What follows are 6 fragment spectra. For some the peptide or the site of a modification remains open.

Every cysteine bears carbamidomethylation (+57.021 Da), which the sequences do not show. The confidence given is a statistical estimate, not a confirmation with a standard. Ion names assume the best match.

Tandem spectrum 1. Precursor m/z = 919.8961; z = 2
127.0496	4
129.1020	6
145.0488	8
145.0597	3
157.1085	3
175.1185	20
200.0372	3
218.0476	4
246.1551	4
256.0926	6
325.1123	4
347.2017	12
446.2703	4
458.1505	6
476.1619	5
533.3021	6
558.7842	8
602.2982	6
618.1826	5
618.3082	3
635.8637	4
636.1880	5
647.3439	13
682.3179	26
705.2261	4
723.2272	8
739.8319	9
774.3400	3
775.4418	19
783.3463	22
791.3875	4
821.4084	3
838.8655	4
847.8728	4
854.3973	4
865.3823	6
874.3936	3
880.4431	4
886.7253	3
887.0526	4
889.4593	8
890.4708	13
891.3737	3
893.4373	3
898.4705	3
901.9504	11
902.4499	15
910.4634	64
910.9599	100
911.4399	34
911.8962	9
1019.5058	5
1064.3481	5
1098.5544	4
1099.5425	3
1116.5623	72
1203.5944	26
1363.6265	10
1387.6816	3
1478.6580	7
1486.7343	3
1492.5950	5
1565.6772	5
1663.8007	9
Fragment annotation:
127.05 → b_2-H2O
145.06 → b_2
157.11 → y_1-H2O
175.12 → y_1
246.16 → y_2
256.09 → b_3-H2O
347.20 → y_3
446.27 → y_4
458.15 → b_5-H2O
476.16 → b_5
533.30 → y_5
558.78 → y_10^2
602.30 → y_11^2
618.18 → b_6-H2O
636.19 → b_6
647.34 → y_6
682.32 → y_12^2
705.23 → b_7-H2O
723.23 → b_7
739.83 → y_13^2
774.34 → y_14-H2O^2
775.44 → y_7
783.35 → y_14^2
838.87 → y_15-H2O^2
847.87 → y_15^2
890.47 → y_8
891.37 → y_16^2
1019.51 → y_9
1064.35 → b_10
1098.55 → y_10-H2O
1099.54 → y_10-NH3
1116.56 → y_10
1203.59 → y_11
1363.63 → y_12
1478.66 → y_13
1492.60 → b_14
1565.68 → y_14
Proposed peptide: GSESDCSPEDKNSVTAR
Estimated confidence: 99%
Theoretical neutral mass: 1837.7748 Da | Error: +1.5 ppm | Cleavages seen: 16 of 16 | Protein match: G patch domain-containing protein 8 (Gpatch8, A2A6A1) | Measured neutral mass: 1837.778 Da

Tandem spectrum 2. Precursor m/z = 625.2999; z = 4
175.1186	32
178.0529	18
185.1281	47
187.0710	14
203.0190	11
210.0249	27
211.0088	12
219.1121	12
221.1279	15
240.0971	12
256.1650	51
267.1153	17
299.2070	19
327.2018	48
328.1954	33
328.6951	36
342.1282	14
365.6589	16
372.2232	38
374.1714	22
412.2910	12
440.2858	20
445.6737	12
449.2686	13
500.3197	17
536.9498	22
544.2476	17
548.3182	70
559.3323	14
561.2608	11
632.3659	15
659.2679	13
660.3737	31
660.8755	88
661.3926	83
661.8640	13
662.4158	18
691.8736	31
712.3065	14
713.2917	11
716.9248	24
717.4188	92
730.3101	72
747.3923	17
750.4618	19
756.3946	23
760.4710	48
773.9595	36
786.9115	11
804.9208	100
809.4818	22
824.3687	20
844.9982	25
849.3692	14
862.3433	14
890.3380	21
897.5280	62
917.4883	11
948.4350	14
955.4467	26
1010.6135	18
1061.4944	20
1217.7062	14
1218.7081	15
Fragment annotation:
175.12 → y_1
187.07 → b_2
342.13 → internal PED
365.66 → b_7^2
372.22 → y_6-NH3^2
445.67 → b_8^2
449.27 → y_7^2
536.95 → y_13^3
548.32 → y_4
691.87 → y_11^2
712.31 → b_7-H2O
730.31 → b_7
747.39 → y_12-H2O^2
756.39 → y_12^2
760.47 → y_6
804.92 → y_13^2
862.34 → a_8
890.34 → b_8
897.53 → y_7
1010.61 → y_8
Proposed peptide: ADGRDTNCPEDEQLHVLPLYR
Estimated confidence: 99%
Theoretical neutral mass: 2497.1656 Da | Error: +2.0 ppm | Cleavages seen: 10 of 20 | Protein match: Methylcytosine dioxygenase TET1 (Tet1, Q3URK3) | Measured neutral mass: 2497.170 Da

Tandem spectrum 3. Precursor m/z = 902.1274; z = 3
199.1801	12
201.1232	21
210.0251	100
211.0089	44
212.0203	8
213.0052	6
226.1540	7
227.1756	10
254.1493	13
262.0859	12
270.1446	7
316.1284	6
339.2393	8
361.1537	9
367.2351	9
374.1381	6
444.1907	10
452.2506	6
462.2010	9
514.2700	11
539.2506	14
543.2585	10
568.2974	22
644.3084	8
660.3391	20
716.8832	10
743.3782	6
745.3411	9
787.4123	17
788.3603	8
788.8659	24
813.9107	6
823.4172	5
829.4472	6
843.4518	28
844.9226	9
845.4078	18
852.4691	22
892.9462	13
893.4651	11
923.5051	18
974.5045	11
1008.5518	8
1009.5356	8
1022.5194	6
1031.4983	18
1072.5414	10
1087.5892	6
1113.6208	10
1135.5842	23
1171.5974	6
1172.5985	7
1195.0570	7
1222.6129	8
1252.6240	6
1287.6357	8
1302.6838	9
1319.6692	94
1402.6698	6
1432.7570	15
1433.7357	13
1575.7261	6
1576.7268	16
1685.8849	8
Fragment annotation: -
Proposed peptide: unknown
Measured neutral mass: 2703.360 Da

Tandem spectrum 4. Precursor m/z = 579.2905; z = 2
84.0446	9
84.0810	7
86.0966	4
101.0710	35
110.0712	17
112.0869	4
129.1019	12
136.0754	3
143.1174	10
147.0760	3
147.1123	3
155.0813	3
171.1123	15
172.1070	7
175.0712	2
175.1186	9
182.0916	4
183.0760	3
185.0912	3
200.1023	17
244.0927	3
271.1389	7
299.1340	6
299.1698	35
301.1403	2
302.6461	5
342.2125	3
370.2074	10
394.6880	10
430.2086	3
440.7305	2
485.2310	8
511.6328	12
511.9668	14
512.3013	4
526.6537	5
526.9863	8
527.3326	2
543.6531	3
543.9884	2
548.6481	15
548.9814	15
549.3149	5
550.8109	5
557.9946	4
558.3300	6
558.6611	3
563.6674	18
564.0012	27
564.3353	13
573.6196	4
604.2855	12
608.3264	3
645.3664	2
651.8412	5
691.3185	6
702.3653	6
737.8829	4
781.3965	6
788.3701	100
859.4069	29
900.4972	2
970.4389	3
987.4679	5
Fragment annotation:
84.04 → Q-NH3 immonium
101.07 → Q immonium
112.09 → R-NH3 immonium
143.12 → a_2
171.11 → b_2
172.11 → internal AQ-CO
175.12 → y_1
185.09 → internal PS
200.10 → internal AQ
271.14 → internal AQA
299.17 → b_3
302.65 → y_5^2
342.21 → a_4
370.21 → b_4
394.69 → y_7^2
430.21 → y_8^2
485.23 → y_9-H2O^2
604.29 → y_5
691.32 → y_6
788.37 → y_7
859.41 → y_8
970.44 → y_9-NH3
987.47 → y_9
Proposed peptide: VAQAPSPCTAR
Estimated confidence: 99%
Theoretical neutral mass: 1156.5659 Da | Error: +0.5 ppm | Cleavages seen: 6 of 10 | Protein match: AF4/FMR2 family member 1 (Aff1, O88573) | Measured neutral mass: 1156.566 Da

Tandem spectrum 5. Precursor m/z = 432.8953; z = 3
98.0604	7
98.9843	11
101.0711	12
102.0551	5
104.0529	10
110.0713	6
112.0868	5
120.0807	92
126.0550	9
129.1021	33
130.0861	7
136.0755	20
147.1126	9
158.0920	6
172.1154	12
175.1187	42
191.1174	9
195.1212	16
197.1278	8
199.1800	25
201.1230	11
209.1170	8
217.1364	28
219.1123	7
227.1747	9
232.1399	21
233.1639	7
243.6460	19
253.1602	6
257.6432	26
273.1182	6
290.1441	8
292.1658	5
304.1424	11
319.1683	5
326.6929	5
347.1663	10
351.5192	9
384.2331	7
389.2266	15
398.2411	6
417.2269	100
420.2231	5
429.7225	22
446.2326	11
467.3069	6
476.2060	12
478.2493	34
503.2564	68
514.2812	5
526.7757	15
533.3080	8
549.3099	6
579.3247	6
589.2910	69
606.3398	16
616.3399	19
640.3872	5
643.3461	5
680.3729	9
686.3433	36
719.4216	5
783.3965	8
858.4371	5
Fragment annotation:
104.05 → M immonium
112.09 → R-NH3 immonium
158.09 → y_1-NH3
175.12 → y_1
209.12 → b_3^2
257.64 → b_4^2
292.17 → internal PPP
304.14 → b_2
417.23 → b_3
514.28 → b_4
589.29 → y_4
686.34 → y_5
783.40 → y_6
Proposed peptide: RM[Oxidation]LPPPPMWR
Estimated confidence: 99%
Theoretical neutral mass: 1295.6631 Da | Error: +0.7 ppm | Cleavages seen: 6 of 9 | Protein match: RNA-binding protein with serine-rich domain 1 (Rnps1, Q99M28) | Measured neutral mass: 1295.664 Da

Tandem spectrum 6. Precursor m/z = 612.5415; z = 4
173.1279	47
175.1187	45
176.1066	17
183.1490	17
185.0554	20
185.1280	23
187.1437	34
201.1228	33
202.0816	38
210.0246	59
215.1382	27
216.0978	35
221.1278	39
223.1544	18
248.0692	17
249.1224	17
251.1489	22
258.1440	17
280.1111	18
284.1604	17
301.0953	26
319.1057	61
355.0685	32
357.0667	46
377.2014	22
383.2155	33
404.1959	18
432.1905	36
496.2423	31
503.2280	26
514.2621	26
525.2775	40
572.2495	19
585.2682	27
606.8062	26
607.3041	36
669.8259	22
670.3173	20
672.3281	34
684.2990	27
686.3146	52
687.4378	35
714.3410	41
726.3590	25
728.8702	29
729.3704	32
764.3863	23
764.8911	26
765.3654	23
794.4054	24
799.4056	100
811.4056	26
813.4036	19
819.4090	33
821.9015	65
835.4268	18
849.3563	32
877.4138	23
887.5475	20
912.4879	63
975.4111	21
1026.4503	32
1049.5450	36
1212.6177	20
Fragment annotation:
175.12 → y_1
185.13 → internal AI
187.14 → internal LT-CO
215.14 → internal LT
216.10 → internal SQ
223.15 → internal HI-CO
248.07 → b_2
251.15 → internal HI
301.10 → b_3-H2O
319.11 → b_3
383.22 → y_3
404.20 → a_4
432.19 → b_4
503.23 → b_5
525.28 → y_9^2
572.25 → b_6-H2O
585.27 → y_5
606.81 → y_10^2
607.30 → y_10^2 13C
672.33 → y_11^2
686.31 → y_6
728.87 → y_12^2
729.37 → y_12^2 13C
764.39 → y_13^2
764.89 → y_13^2 13C
799.41 → y_7
821.90 → y_14^2
877.41 → y_15-NH3^2
912.49 → y_8
1049.55 → y_9
1212.62 → y_10
Proposed peptide: CSAIASSQDALMYHILTSDAHR
Estimated confidence: 99%
Theoretical neutral mass: 2446.1369 Da | Error: -0.0 ppm | Cleavages seen: 16 of 21 | Protein match: Activity-dependent neuroprotector homeobox protein 2 (Adnp2, Q8CHC8) | Measured neutral mass: 2446.137 Da

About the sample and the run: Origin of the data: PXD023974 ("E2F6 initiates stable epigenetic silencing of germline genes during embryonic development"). Sample: Mus musculus. The instrument used was Q Exactive Plus.